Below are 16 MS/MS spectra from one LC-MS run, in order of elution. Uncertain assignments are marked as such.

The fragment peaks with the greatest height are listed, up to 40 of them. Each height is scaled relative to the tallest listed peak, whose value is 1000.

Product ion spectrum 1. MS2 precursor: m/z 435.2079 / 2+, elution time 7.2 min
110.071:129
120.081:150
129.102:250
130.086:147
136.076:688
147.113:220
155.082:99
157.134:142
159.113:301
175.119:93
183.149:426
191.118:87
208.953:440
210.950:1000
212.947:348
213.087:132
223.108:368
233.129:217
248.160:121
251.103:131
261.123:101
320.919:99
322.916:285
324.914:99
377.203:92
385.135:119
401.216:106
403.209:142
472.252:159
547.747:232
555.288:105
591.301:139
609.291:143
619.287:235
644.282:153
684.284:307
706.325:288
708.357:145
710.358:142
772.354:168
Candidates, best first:
  PYESVM(+15.99)K - 0.60
Identified fragments: 147.113 (y1+) | 609.291 (y5+) | 772.354 (y6+) | 261.123 (b2+) | 129.102 (y1-H2O+) | 130.086 (y1-NH3+) | 708.357 (y6-CH4SO+) | 233.129 (a2+) | 403.209 (p-CH4SO++) | 136.076 (immonium Y)

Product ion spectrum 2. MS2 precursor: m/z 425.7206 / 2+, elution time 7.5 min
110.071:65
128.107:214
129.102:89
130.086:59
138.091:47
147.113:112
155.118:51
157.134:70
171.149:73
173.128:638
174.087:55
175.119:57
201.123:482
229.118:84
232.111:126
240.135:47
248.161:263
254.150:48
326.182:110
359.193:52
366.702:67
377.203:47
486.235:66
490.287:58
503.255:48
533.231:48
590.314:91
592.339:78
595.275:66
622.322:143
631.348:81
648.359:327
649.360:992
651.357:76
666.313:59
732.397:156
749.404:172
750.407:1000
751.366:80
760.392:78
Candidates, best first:
  VELQM(+15.99)SK - 0.90
Precursor error: +0.0 ppm | Intensity explained: 16% | Bond coverage: 3 of 6 | From protein: Plexin domain-containing protein 2 (PLXDC2, Q6UX71) | Position in protein: 307-313
Identified fragments: 147.113 (y1+) | 622.322 (y5+) | 751.366 (y6+) | 229.118 (b2+) | 129.102 (y1-H2O+) | 130.086 (y1-NH3+) | 201.123 (a2+)
Probably mixed in: VTGTLETK [z=2] - 248.161 (y2+) | 359.193 (b4+) | 377.203 (y3+) | 490.287 (y4+) | 648.359 (y6+) | 749.404 (y7+)

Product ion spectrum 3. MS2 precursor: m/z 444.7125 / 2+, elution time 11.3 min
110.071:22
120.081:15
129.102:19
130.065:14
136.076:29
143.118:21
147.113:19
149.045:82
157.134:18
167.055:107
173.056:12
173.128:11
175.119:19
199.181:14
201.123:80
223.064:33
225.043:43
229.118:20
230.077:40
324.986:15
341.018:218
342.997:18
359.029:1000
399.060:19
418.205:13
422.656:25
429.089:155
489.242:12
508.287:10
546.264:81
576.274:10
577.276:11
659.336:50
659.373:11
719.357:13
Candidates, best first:
  DGGLGAAGDR - 0.90
Precursor error: +0.8 ppm | Intensity explained: 8% | Bond coverage: 6 of 9 | From protein: Docking protein 3 (DOK3, Q7L591) | Position in protein: 106-115
Identified fragments: 175.119 (y1+) | 418.205 (y4+) | 489.242 (y5+) | 546.264 (y6+) | 173.056 (b2+) | 230.077 (b3+)

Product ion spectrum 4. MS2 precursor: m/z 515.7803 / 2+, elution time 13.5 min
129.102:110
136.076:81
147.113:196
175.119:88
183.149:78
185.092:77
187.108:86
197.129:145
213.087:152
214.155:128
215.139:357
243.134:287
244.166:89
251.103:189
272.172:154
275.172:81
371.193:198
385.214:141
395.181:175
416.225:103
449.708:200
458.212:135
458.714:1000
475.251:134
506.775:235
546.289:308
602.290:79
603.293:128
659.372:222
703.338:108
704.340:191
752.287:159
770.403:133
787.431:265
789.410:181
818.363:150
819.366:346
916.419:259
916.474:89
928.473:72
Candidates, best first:
  LEQIAAEQK picked at isotope +1 - 0.90
Intensity explained: 35% | Bond coverage: 7 of 8
Identified fragments: 147.113 (y1+) | 275.172 (y2+) | 475.251 (y4+) | 546.289 (y5+) | 659.372 (y6+) | 787.431 (y7+) | 916.474 (y8+) | 243.134 (b2+) | 371.193 (b3+) | 129.102 (y1-H2O+) | 770.403 (y7-NH3+) | 385.214 (y7-H2O++) | 215.139 (a2+)
Probably mixed in: LPDTGEGPSR [z=2] - 175.119 (y1+) | 416.225 (y4+) | 602.290 (y6+) | 703.338 (y7+) | 818.363 (y8+)

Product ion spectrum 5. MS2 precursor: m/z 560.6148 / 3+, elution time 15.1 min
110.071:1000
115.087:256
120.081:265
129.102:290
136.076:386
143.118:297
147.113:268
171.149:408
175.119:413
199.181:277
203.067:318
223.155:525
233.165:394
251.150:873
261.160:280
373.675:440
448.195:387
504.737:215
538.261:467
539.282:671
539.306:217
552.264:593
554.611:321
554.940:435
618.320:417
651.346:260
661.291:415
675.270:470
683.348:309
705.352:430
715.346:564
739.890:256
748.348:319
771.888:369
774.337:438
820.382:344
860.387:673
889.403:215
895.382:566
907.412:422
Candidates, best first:
  HLGTEIQNTM(+15.99)HNIR - 0.90
Precursor error: +1.0 ppm | Intensity explained: 41% | Bond coverage: 6 of 13 | From protein: TBC1 domain family member 2A (TBC1D2, Q9BYX2) | Position in protein: 210-223
Identified fragments: 175.119 (y1+) | 539.306 (y4+) | 715.346 (y12++) | 771.888 (y13++) | 251.150 (b2+) | 538.261 (b5+) | 651.346 (b6+) | 683.348 (y12-CH4SO++) | 739.890 (y13-CH4SO++) | 223.155 (a2+) | 539.282 (p-CH4SO+++) | 554.611 (p-H2O+++) | 554.940 (p-NH3+++) | 110.071 (immonium H)

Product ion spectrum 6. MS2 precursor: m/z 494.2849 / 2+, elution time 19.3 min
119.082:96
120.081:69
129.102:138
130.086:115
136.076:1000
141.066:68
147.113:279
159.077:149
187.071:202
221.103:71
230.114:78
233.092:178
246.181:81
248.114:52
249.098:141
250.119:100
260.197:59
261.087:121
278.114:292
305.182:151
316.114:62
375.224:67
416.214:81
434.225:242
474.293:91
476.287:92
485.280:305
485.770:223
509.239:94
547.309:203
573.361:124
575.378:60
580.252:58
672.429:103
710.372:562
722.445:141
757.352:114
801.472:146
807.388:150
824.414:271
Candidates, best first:
  QHFTTLIK - 0.99
Precursor error: +0.3 ppm | Intensity explained: 36% | Bond coverage: 4 of 7 | From protein: Chitinase-3-like protein 1 (CHI3L1, P36222) | Position in protein: 148-155
Identified fragments: 147.113 (y1+) | 260.197 (y2+) | 575.378 (y5+) | 722.445 (y6+) | 129.102 (y1-H2O+) | 130.086 (y1-NH3+) | 248.114 (b2-H2O+) | 249.098 (b2-NH3+) | 710.372 (b6-H2O+) | 824.414 (b7-NH3+) | 485.280 (p-H2O++) | 485.770 (p-NH3++) | 120.081 (immonium F)
Probably mixed in: GEEVVVVEK [z=2] - 187.071 (b2+) | 316.114 (b3+) | 375.224 (y3+) | 474.293 (y4+) | 573.361 (y5+) | 672.429 (y6+) | 801.472 (y7+)

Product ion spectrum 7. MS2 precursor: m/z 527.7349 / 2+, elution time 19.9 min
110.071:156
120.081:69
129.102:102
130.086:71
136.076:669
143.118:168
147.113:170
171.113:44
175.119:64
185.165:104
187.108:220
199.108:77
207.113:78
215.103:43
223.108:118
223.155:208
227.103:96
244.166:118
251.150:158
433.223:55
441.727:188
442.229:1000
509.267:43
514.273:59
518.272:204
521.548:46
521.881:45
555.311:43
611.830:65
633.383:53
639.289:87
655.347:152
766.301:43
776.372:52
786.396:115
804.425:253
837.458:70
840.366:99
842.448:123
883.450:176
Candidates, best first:
  DVDQM(+15.99)FQR - 0.90
Precursor error: +0.3 ppm | Intensity explained: 11% | Bond coverage: 2 of 7 | From protein: Guanylate-binding protein 2 (GBP2, P32456) | Position in protein: 373-380
Identified fragments: 175.119 (y1+) | 840.366 (y6+) | 215.103 (b2+) | 433.223 (y3-NH3+) | 776.372 (y6-CH4SO+) | 187.108 (a2+) | 120.081 (immonium F)

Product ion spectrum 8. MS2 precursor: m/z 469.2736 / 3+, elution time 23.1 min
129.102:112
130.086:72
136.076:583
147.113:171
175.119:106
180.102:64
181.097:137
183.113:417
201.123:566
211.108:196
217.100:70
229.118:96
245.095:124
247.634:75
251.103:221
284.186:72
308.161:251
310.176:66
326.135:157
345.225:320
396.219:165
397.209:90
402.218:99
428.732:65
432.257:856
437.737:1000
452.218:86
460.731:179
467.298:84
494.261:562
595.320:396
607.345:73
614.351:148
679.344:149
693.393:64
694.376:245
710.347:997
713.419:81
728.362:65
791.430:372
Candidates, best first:
  KPLQPEVGEAPLK - 0.90
Precursor error: +0.9 ppm | Intensity explained: 8% | Bond coverage: 4 of 12 | From protein: PML-RARA-regulated adapter molecule 1 (PRAM1, Q96QH2) | Position in protein: 142-154
Identified fragments: 147.113 (y1+) | 614.351 (y6+) | 713.419 (y7+) | 467.298 (b4+) | 693.393 (b6+) | 129.102 (y1-H2O+) | 130.086 (y1-NH3+)

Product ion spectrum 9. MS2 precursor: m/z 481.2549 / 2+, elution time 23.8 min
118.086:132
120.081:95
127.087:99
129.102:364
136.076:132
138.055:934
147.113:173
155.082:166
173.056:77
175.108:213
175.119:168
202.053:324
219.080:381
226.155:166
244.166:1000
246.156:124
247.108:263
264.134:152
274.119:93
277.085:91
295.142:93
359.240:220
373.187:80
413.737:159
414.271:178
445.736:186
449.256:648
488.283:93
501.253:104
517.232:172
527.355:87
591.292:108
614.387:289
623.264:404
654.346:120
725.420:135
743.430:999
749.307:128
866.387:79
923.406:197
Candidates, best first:
  AM(+15.99)ESIGLPK - 0.99
Precursor error: +0.2 ppm | Intensity explained: 52% | Bond coverage: 7 of 8 | From protein: Ras GTPase-activating-like protein IQGAP2 (IQGAP2, Q13576) | Position in protein: 119-127
Identified fragments: 147.113 (y1+) | 244.166 (y2+) | 414.271 (y4+) | 527.355 (y5+) | 614.387 (y6+) | 743.430 (y7+) | 445.736 (y8++) | 219.080 (b2+) | 129.102 (y1-H2O+) | 226.155 (y2-H2O+) | 725.420 (y7-H2O+) | 413.737 (y8-CH4SO++) | 155.082 (b2-CH4SO+) | 654.346 (b7-CH4SO+) | 449.256 (p-CH4SO++)

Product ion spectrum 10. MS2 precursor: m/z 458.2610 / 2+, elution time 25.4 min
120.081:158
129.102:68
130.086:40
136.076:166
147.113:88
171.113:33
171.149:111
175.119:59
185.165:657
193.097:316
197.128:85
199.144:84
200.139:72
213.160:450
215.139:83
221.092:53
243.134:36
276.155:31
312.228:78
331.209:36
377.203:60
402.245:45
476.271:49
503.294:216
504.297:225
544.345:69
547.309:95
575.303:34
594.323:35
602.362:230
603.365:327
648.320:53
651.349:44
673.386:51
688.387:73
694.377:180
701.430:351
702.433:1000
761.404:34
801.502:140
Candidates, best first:
  ELEGLQVK - 0.75
Identified fragments: 147.113 (y1+) | 544.345 (y5+) | 673.386 (y6+) | 243.134 (b2+) | 129.102 (y1-H2O+) | 130.086 (y1-NH3+) | 215.139 (a2+)
Probably mixed in: GYFAVTEK [z=2] - 221.092 (b2+) | 276.155 (y2+) | 377.203 (y3+) | 476.271 (y4+) | 547.309 (y5+) | 694.377 (y6+)

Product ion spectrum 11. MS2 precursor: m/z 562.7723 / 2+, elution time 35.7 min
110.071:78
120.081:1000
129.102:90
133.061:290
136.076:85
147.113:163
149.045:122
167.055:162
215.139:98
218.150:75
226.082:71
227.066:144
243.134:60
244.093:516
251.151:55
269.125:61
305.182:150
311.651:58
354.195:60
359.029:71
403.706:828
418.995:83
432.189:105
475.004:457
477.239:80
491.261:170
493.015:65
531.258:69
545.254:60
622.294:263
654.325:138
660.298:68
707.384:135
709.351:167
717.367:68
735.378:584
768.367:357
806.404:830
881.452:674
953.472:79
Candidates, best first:
  DQLNYWSAK - 0.99
Precursor error: +0.2 ppm | Intensity explained: 30% | Bond coverage: 7 of 8 | From protein: [F-actin]-monooxygenase MICAL1 (MICAL1, Q8TDZ2) | Position in protein: 53-61
Identified fragments: 147.113 (y1+) | 218.150 (y2+) | 305.182 (y3+) | 491.261 (y4+) | 654.325 (y5+) | 768.367 (y6+) | 881.452 (y7+) | 244.093 (b2+) | 129.102 (y1-H2O+) | 226.082 (b2-H2O+) | 227.066 (b2-NH3+) | 136.076 (immonium Y)
Probably mixed in: LHGQEGLFPGNYVEK [z=3] - 251.151 (b2+) | 622.294 (b6+) | 709.351 (y6+) | 735.378 (b7+) | 806.404 (y7+) | 953.472 (y8+)

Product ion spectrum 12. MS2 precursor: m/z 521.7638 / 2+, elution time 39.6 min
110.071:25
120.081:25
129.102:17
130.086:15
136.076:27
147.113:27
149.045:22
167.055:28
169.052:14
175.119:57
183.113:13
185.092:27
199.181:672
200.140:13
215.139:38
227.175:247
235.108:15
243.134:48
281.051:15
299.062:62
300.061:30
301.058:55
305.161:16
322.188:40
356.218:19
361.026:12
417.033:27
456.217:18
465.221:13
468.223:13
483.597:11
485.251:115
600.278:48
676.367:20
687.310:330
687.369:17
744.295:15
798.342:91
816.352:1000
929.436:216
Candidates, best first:
  LLESDYFR - 0.99
Precursor error: -0.1 ppm | Intensity explained: 86% | Bond coverage: 7 of 7 | From protein: ERO1-like protein alpha (ERO1A, Q96HE7) | Position in protein: 68-75
Identified fragments: 175.119 (y1+) | 322.188 (y2+) | 485.251 (y3+) | 600.278 (y4+) | 687.310 (y5+) | 816.352 (y6+) | 929.436 (y7+) | 465.221 (y7++) | 227.175 (b2+) | 356.218 (b3+) | 305.161 (y2-NH3+) | 468.223 (y3-NH3+) | 798.342 (y6-H2O+) | 456.217 (y7-H2O++) | 199.181 (a2+) | 215.139 (int. LE-CO) | 243.134 (int. LE) | 120.081 (immonium F) | 136.076 (immonium Y)

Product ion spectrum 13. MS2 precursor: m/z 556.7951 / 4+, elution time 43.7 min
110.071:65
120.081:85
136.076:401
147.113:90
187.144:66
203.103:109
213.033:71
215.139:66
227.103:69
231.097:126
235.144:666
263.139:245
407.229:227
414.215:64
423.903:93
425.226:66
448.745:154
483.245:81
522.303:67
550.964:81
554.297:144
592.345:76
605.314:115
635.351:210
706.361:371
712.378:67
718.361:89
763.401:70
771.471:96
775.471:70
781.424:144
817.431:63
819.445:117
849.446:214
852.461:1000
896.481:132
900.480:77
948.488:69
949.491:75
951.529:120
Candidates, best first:
  IHYIGQNEPELLVAHAYTR - 0.90
Precursor error: +3.4 ppm | Intensity explained: 18% | Bond coverage: 6 of 18 | From protein: Heme oxygenase 2 (HMOX2, P30519) | Position in protein: 138-156
Identified fragments: 718.361 (y6+) | 817.431 (y7+) | 522.303 (y9++) | 635.351 (y11++) | 423.903 (y11+++) | 414.215 (b3+) | 712.378 (b6+) | 110.071 (immonium H) | 136.076 (immonium Y)
Probably mixed in: LLHEVQELTTEVEK [z=3] - 147.113 (y1+) | 592.345 (b5+) | 605.314 (y5+) | 706.361 (y6+) | 819.445 (y7+) | 849.446 (b7+) | 948.488 (y8+)

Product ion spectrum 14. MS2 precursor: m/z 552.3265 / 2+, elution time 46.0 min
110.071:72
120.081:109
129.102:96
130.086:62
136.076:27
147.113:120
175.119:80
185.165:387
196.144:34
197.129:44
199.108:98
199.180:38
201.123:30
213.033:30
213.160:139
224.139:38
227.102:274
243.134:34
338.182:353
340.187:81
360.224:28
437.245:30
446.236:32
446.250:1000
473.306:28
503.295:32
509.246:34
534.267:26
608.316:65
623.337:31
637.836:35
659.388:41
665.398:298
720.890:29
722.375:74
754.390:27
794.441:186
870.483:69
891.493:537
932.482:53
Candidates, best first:
  VLPEIYLTR - 0.98
Precursor error: -0.2 ppm | Intensity explained: 66% | Bond coverage: 4 of 8 | From protein: Plexin-D1 (PLXND1, Q9Y4D7) | Position in protein: 1698-1706
Identified fragments: 175.119 (y1+) | 665.398 (y5+) | 794.441 (y6+) | 891.493 (y7+) | 446.250 (y7++) | 213.160 (b2+) | 437.245 (y7-H2O++) | 185.165 (a2+) | 199.108 (int. PE-CO) | 227.102 (int. PE) | 243.134 (int. EI) | 340.187 (int. LPE) | 136.076 (immonium Y)

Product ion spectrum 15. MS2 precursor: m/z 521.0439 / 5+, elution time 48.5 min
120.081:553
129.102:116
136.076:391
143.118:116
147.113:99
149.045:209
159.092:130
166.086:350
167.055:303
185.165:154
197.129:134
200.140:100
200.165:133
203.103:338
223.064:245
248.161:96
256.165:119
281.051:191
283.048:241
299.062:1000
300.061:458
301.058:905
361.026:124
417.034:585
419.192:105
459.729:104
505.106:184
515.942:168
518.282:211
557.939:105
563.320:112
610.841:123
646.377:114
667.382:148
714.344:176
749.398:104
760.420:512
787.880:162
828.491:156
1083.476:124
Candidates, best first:
  DQHDLTYGPFTTEGHHWYQLR - 0.60
Identified fragments: 714.344 (y11++) | 787.880 (y12++) | 557.939 (y13+++) | 120.081 (immonium F) | 136.076 (immonium Y) | 159.092 (immonium W)

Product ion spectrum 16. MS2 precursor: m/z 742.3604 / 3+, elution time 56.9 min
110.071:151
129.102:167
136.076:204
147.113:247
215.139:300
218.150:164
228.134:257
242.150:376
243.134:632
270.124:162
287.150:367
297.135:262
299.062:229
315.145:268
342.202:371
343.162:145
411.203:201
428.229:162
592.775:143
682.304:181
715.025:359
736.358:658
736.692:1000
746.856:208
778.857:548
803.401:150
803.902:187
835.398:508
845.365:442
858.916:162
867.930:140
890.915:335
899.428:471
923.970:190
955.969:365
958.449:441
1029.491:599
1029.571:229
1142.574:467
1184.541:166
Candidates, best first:
  QWIQISDAVYHM(+15.99)VYEQAK - 0.90
Precursor error: -1.3 ppm | Intensity explained: 59% | Bond coverage: 7 of 17 | From protein: Protein Niban 2 (NIBAN2, Q96TA1) | Position in protein: 267-284
Identified fragments: 147.113 (y1+) | 218.150 (y2+) | 1184.541 (y9+) | 592.775 (y9++) | 778.857 (y13++) | 835.398 (y14++) | 899.428 (y15++) | 955.969 (y16++) | 315.145 (b2+) | 428.229 (b3+) | 129.102 (y1-H2O+) | 746.856 (y13-CH4SO++) | 803.401 (y14-CH4SO++) | 890.915 (y15-NH3++) | 923.970 (y16-CH4SO++) | 297.135 (b2-H2O+) | 411.203 (b3-NH3+) | 287.150 (a2+) | 736.358 (p-H2O+++) | 736.692 (p-NH3+++) | 242.150 (int. IQ) | 110.071 (immonium H) | 136.076 (immonium Y) | 803.902 (y14-CH4SO++ isotope)

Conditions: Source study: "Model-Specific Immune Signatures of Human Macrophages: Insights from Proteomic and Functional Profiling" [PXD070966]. Sample organism: Homo sapiens. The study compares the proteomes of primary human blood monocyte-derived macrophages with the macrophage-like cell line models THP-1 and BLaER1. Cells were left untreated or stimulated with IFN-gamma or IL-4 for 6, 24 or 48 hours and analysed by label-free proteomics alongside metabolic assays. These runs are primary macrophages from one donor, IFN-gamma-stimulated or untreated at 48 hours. Proteins were cut into peptides with trypsin. Spectra were recorded on Orbitrap Exploris 480 using HCD fragmentation.